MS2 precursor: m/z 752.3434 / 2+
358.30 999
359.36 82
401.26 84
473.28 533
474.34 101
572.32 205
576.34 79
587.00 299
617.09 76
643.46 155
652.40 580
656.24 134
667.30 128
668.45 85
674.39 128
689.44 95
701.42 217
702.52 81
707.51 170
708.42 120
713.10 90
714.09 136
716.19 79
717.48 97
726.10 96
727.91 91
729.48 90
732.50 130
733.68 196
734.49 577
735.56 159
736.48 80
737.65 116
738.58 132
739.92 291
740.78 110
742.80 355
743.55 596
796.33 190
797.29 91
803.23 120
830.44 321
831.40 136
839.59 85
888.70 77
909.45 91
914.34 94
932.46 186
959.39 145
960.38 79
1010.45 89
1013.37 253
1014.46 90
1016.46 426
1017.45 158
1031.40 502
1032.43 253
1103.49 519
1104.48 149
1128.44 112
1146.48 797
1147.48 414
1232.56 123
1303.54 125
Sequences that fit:
- SLAESGEEEVDPGGK (confidence 99%)
Formula: C61H98N16O28
Calculated monoisotopic mass: 1502.6736 Da
Mass error: -0.9 ppm
Cleavages seen: 10 of 14
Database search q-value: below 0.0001
Precursor neutral mass: 1502.672 Da
Ion assignments: y4 358.30, y5 473.28, y6 572.32, y7 701.42, y8 830.44, y9 959.39, y10 1016.46, y11 1103.49, y12 1232.56, y12 2+ 617.09, y13 1303.54, y13 2+ 652.40, b4 401.26, b7 674.39, b8 803.23, b9 932.46, b10 1031.40, b11 1146.48, b7-H2O 656.24, b9-H2O 914.34, b11-H2O 1128.44, precursor-H2O 2+ 743.55, y4 isotope 359.36, y5 isotope 474.34, y7 isotope 702.52, y8 isotope 831.40, y9 isotope 960.38, y10 isotope 1017.45, b10 isotope 1032.43, y11 isotope 1104.48, b11 isotope 1147.48

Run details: The specimen is from Magallana gigas. Sample conditions: material: gill mitochondria; extract: phosphoprotein-enriched mitochondrial proteins. Digestion protease: trypsin. Fragment masses are of low resolution, good to about 0.5 m/z.